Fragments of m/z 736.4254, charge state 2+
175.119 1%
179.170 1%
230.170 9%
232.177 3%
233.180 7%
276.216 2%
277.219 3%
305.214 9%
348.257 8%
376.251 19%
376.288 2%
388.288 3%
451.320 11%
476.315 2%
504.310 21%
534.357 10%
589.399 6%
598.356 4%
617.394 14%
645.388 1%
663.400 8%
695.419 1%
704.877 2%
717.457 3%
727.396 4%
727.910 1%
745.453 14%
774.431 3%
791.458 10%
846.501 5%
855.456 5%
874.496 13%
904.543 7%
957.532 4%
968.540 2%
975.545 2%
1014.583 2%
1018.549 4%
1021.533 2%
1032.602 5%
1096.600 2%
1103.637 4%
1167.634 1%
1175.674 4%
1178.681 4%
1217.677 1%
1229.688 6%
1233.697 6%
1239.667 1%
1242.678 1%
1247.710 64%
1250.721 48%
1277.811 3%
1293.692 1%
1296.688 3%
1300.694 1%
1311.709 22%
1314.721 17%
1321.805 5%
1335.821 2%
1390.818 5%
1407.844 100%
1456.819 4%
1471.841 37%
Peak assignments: 451.320 y1 | 598.356 y2 | 727.396 y3 | 855.456 y4 | 968.540 y5 | 1096.600 y6 | 376.251 b1 | 504.310 b2 | 617.394 b3 | 745.453 b4 | 874.496 b5 | 1021.533 b6 | 534.357 y2-CH4SO | 663.400 y3-CH4SO | 791.458 y4-CH4SO | 904.543 y5-CH4SO | 1032.602 y6-CH4SO | 957.532 b6-CH4SO | 348.257 a1 | 476.315 a2 | 589.399 a3 | 717.457 a4 | 846.501 a5 | 727.910 precursor-NH3^2 | 1471.841 precursor | 305.214 tag ion
Possible identities:
* [TMTpro]-AQIQEM[Oxidation]K[TMTpro] (confidence 0.99)
Calculated mass: 1470.8361 Da; Matched intensity: 39%; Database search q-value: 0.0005; Source protein: Coiled-coil domain-containing protein 25 (CCDC25, A0A9F5N7N2); Stretches of unproven order: none

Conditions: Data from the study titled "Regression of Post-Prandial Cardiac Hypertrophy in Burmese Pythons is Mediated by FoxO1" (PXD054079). Sample source (organism): Python bivittatus. Sample details: material: heart ventricle tissue; mixed: pooled feeding timepoints (TMT multiplex). Enzyme: trypsin. Run on Q Exactive HF-X. The software merged each recognised isotope cluster into one peak at charge 1.